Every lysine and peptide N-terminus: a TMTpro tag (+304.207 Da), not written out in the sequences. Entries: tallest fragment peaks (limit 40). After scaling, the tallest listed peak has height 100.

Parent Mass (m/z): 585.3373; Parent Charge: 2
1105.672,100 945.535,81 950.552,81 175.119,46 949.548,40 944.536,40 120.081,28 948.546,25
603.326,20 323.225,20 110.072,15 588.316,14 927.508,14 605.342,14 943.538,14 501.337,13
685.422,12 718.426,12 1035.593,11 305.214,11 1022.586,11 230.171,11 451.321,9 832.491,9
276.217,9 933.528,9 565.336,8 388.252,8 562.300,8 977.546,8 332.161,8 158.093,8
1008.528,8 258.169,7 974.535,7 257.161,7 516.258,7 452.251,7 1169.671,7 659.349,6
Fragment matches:
m/z 120.08: immonium F
m/z 158.09: y1-NH3+
m/z 175.12: y1+
m/z 257.16: y2-NH3+
m/z 305.21: intact tag
m/z 452.25: b1+
m/z 501.34: b2-CH4SO+
m/z 565.34: b2+
m/z 588.32: y5-NH3+
m/z 605.34: y5+
m/z 685.42: b4-CH4SO+
m/z 718.43: y6+
m/z 832.49: b5-CH4SO+
m/z 977.55: b6-H2O+
m/z 1169.67: prec+
Best hit: M[Oxidation]LPSFVR
Posterior probability: 95%
Intensity explained: 27%
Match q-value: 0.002
Protein: Hexokinase-1 (HK1, P19367)
Location: 511-517
Protein's organism: Homo sapiens
Measured neutral mass: 1168.660 Da

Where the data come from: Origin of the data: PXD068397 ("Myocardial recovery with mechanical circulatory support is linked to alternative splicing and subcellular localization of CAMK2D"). The specimen is from Homo sapiens. Proteolysis was carried out with trypsin. Acquisition instrument: Q Exactive HF-X. Multiply charged fragments may be listed at their singly charged m/z, since the data were charge-deconvoluted.